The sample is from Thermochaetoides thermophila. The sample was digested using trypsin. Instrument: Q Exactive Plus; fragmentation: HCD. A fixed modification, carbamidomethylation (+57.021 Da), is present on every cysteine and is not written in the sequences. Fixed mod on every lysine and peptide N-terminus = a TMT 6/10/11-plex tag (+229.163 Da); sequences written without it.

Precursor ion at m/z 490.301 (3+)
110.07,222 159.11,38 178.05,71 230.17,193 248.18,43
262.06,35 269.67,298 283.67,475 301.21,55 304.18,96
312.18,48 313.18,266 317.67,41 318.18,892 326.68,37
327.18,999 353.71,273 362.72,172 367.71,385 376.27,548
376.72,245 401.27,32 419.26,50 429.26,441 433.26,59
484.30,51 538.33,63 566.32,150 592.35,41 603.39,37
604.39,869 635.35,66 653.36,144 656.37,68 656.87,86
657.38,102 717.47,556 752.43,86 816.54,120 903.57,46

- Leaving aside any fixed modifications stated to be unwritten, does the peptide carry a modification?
  No, there is none to report.

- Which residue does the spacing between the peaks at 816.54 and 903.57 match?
  Delta = 87.03; match: serine (S) (residue mass 87.03).

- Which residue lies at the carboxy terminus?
  That is lysine (K).

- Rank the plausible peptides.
    AQHSVILDK 0.99

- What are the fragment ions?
  110.07 (immonium H) | 230.17 (whole tag) | 283.67 (b3(2+)) | 301.21 (b1) | 318.18 (b4-18(2+)) | 327.18 (b4(2+)) | 367.71 (b5-18(2+)) | 376.27 (y1) | 376.72 (b5(2+)) | 401.27 (a2) | 429.26 (b2) | 433.26 (b6(2+)) | 484.30 (prec-18(3+)) | 538.33 (a3) | 566.32 (b3) | 604.39 (y3) | 635.35 (b4-18) | 653.36 (b4) | 717.47 (y4) | 752.43 (b5) | 816.54 (y5) | 903.57 (y6)